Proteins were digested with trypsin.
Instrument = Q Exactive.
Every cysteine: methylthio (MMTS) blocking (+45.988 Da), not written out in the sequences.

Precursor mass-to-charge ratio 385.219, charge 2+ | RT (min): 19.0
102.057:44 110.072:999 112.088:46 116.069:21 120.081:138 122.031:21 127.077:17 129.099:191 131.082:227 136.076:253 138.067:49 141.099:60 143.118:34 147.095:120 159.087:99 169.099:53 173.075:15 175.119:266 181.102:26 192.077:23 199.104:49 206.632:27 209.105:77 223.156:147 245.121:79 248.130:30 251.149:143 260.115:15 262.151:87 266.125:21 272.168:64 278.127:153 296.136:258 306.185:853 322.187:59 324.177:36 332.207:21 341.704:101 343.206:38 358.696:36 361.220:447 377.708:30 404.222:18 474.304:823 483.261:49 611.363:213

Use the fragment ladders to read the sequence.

Precursor record: m/z 385.219 | charge 2+ | neutral mass 768.423 Da.

y ions read from the C-terminal end; the starting point is water plus a proton (19.018):
y1 175.119: +156.101 = R
y2 262.151: +87.032 = S
y3 361.220: +99.069 = V
y4 474.304: +113.084 = L/I
y5 611.363: +137.059 = H
MH+ minus the last y ion: 158.07 = possibly A + S, or G + T (order not shown)

Combined: [158.07 Da]HLVSR. These steps give only the mass of each gap. L = Leu or Ile.

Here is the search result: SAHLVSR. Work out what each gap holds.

158.07: SA, 158.069 by calculation
The whole peptide comes to 768.424 Da, against 768.423 measured.

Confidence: 0.99
Fragment assignments: 110.072 imm(H); 112.088 imm(R-NH3); 131.082 a2; 175.119 y1; 209.105 int(AH); 223.156 int(HL-CO); 251.149 int(HL); 262.151 y2; 278.127 b3-H2O; 296.136 b3; 306.185 y5^2; 322.187 int(AHL); 341.704 y6^2; 343.206 y3-H2O; 361.220 y3; 474.304 y4; 611.363 y5